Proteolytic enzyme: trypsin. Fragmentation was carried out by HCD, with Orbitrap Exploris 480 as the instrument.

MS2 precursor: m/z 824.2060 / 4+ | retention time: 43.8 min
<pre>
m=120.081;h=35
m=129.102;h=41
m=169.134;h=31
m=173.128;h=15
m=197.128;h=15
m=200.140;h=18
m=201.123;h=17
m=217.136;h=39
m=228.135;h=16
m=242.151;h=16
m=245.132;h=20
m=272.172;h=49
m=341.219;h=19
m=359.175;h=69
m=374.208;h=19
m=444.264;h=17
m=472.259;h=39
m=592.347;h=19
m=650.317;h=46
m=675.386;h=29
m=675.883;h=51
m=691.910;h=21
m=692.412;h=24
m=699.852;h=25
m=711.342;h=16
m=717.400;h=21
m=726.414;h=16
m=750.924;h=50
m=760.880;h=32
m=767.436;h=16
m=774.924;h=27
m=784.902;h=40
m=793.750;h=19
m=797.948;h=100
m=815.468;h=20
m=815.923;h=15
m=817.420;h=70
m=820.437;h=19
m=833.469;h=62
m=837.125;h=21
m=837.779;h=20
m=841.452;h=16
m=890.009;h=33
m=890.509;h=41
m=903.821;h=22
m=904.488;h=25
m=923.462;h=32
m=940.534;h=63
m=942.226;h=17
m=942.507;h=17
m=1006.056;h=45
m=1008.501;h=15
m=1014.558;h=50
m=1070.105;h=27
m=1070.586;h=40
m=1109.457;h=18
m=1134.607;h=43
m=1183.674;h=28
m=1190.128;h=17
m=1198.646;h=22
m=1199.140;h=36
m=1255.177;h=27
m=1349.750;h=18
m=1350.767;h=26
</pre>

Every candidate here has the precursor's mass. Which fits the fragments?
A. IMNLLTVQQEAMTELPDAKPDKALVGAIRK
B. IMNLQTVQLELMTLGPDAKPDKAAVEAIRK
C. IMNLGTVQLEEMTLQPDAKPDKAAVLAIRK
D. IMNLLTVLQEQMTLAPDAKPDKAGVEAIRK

Choice D, IMNLLTVLQEQMTLAPDAKPDKAGVEAIRK. How many b and y ions does each candidate match? 6 for A, 8 for B, 3 for C and 16 for D.

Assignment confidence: 0.99
Annotation: 1183.674 [y11], 592.347 [y11 2+], 691.910 [y13 2+], 797.948 [y15 2+], 833.469 [y16 2+], 890.009 [y17 2+], 940.534 [y18 2+], 1006.056 [y19 2+], 1134.607 [y21 2+], 1255.177 [y23 2+], 837.125 [y23 3+], 903.821 [y25 3+], 245.132 [b2], 359.175 [b3], 472.259 [b4], 841.452 [b23 3+], 129.102 [y1-H2O], 200.140 [y3-NH3 2+], 1190.128 [y22-NH3 2+], 217.136 [a2], 444.264 [a4], 228.135 [internal AGV], 341.219 [internal NLL], 692.412 [y13 2+ isotope], 890.509 [y17 2+ isotope]